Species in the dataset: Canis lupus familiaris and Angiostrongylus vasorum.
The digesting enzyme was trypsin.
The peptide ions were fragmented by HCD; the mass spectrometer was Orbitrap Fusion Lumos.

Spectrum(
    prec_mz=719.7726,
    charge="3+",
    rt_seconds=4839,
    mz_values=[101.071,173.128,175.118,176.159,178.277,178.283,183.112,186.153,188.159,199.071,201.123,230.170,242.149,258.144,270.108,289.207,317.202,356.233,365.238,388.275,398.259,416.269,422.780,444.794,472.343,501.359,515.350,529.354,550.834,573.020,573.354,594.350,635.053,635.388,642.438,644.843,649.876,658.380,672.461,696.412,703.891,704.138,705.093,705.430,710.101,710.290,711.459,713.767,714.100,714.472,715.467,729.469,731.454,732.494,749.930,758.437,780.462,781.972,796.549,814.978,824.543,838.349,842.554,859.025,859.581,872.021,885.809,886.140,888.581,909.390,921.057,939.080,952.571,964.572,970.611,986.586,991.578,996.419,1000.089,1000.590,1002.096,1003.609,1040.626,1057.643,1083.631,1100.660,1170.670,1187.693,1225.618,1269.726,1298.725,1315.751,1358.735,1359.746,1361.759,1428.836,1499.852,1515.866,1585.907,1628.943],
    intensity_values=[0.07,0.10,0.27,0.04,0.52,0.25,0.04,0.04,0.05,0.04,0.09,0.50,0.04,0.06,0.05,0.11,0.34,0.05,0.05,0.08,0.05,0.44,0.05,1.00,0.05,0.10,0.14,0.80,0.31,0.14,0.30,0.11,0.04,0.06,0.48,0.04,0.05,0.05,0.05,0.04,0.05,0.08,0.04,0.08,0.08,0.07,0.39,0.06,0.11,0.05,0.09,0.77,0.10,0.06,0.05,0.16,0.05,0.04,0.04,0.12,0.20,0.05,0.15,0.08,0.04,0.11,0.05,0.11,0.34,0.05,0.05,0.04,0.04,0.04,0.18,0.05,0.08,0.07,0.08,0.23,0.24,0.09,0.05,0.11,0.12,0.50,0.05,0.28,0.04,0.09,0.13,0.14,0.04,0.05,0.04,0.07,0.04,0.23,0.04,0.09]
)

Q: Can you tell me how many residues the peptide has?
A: It contains 16 residues.

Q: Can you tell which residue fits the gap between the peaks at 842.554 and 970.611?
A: Taking the difference yields 128.057, in agreement with glutamine (Q), residue mass 128.059.

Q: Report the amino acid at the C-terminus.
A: Arginine, R.

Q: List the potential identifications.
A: [+229.1629]-SVIISIQSPDGVTVK[+229.1629]R 0.99

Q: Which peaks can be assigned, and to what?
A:
mz,ion
101.071,Q immonium
173.128,internal IS-CO
175.118,y1
183.112,internal IS-H2O
201.123,internal IS
230.170,tag ion
242.149,internal IQ
258.144,internal GVT
270.108,internal PDG
289.207,a1
317.202,b1
388.275,a2
398.259,b2-H2O
416.269,b2
444.794,y6++
501.359,a3
515.350,y2-NH3
529.354,b3
550.834,y8++
594.350,y9++
642.438,b4
658.380,y10++
711.459,b5-H2O
713.767,parent-H2O+++
714.100,parent-NH3+++
715.467,y4-NH3
729.469,b5
732.494,y4
749.930,y12-NH3++
758.437,y12++
814.978,y13++
824.543,b6-H2O
842.554,b6
888.581,y6
921.057,y15++
970.611,b7
986.586,y7-NH3
1003.609,y7
1040.626,b8-NH3
1057.643,b8
1083.631,y8-NH3
1100.660,y8
1170.670,y9-NH3
1187.693,y9
1269.726,b10
1298.725,y10-NH3
1315.751,y10
1428.836,y11
1515.866,y12
1628.943,y13